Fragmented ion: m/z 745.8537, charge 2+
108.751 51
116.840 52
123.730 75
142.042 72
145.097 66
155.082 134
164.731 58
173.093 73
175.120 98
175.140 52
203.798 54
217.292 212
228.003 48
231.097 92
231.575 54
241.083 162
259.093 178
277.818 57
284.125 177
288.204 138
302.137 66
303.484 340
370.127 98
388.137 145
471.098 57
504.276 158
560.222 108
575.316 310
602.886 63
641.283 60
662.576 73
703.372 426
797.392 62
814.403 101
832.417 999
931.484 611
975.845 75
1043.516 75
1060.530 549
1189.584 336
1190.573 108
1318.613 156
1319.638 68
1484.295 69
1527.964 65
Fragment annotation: y1 175.120; y2 288.204; y4 504.276; y5 575.316; y6 703.372; y7 832.417; y8 931.484; y9 1060.530; y10 1189.584; y11 1318.613; b2 173.093; b3 302.137; b5 560.222; y7-18 814.403; y9-17 1043.516; b2-18 155.082; b3-18 284.125; b6-18 641.283; a2 145.097; int TE 231.097; int EE-18 241.083; int EE 259.093; int EEE-18 370.127; int EEE 388.137
Suggested sequence: ATEEEVEQASELR
Reliability: 99%
Precursor mass error: +2.2 ppm
Share of listed intensity explained: 75%
Bonds covered: 10 of 12
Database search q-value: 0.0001
Source protein: Hsc70-interacting protein 2 (HIP-R, Q86DS1)
Location: 118-130
Order not fixed by the main ion series: A1-T2, S10-E11

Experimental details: Sample species: Drosophila melanogaster. Digestion enzyme: trypsin. For these measurements the instrument was Q Exactive HF and fragmentation was done by HCD.